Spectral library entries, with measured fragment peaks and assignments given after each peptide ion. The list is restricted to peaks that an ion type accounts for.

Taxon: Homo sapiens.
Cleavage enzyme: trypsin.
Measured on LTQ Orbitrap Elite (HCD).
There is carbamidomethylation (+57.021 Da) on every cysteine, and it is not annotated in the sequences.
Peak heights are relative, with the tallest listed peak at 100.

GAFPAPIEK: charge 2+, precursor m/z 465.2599
pic 120.0813 / 100 "imm F"
pic 654.3841 / 40 "y(6)"
pic 486.2932 / 39 "y(4)"
pic 327.6951 / 20 "y(6)^2+"
pic 169.0975 / 11 "int PA"
pic 557.3314 / 11 "y(5)"
pic 147.1132 / 10 "y(1)"
pic 340.1877 / 9 "int PIE"
pic 141.1024 / 9 "int PA-CO"
pic 276.1588 / 9 "y(2)"
pic 129.1026 / 8 "y(1)-H2O"
pic 258.1456 / 8 "y(2)-H2O"
pic 183.1498 / 6 "int PI-CO"
pic 130.0868 / 6 "y(1)-NH3"
pic 508.2793 / 5 "int PAPIE"
pic 129.0663 / 5 "b(2)"
pic 211.1442 / 4 "int PI"
pic 379.2362 / 4 "int PAPI"
pic 266.1508 / 4 "int PAP"
pic 401.2299 / 3 "y(7)^2+"
pic 801.4545 / 3 "y(7)"
pic 389.2406 / 2 "y(3)"
pic 245.1291 / 2 "int FP"
pic 468.2842 / 2 "y(4)-H2O"
Match probability: 99%